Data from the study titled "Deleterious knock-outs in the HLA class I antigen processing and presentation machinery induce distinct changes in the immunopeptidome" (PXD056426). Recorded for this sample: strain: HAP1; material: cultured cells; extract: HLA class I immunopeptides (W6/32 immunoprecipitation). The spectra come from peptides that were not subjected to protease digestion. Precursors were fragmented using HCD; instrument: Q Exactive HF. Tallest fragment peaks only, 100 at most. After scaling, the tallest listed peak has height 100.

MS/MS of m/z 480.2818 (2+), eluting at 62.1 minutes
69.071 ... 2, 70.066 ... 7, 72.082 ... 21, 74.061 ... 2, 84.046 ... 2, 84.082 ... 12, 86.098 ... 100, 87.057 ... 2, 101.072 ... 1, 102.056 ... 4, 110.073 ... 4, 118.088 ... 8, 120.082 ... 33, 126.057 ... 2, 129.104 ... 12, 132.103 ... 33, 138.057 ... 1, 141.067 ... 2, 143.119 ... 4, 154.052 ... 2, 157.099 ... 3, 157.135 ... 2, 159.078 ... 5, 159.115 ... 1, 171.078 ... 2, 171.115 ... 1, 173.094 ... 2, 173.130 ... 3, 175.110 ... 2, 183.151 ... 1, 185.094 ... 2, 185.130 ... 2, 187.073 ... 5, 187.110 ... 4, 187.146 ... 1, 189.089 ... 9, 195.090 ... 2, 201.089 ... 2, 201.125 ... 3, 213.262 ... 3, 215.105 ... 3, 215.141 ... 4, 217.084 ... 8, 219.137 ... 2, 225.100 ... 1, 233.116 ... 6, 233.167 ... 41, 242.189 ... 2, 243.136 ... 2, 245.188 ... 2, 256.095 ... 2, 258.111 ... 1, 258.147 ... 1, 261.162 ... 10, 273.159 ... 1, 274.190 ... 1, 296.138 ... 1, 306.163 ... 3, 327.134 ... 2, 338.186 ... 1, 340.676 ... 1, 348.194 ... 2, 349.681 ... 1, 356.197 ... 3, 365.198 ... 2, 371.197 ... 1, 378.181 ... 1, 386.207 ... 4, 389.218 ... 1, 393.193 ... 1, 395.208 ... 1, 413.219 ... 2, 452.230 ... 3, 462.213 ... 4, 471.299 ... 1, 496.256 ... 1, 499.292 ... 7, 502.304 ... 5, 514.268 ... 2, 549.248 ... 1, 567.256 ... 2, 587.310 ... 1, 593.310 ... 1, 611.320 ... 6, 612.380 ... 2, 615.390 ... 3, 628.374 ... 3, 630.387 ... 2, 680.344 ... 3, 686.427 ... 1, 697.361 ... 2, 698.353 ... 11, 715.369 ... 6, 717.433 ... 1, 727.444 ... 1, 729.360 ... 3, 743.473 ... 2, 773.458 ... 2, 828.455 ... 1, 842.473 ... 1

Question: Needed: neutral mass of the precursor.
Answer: 958.549 Da, obtained as 2 × (m/z − 1.00728).

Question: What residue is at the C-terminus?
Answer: Residue: leucine or isoleucine (L/I).

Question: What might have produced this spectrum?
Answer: SELKEGAIL, fairly confident, 90%

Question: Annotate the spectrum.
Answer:
132.10  y1 +L
245.19  y2 +I
630.39  y6
743.47  y7 +L
217.08  b2 +SE
587.31  b5 +LKE
715.37  b7 +GA
828.46  b8 +I
612.38  y6-18
697.36  b7-18
189.09  a2
258.11  internal EGA
371.20  internal EGAI
386.21  internal KEGA
84.05  E-18 immonium
84.08  K-17 immonium
86.10  L/I immonium
102.06  E immonium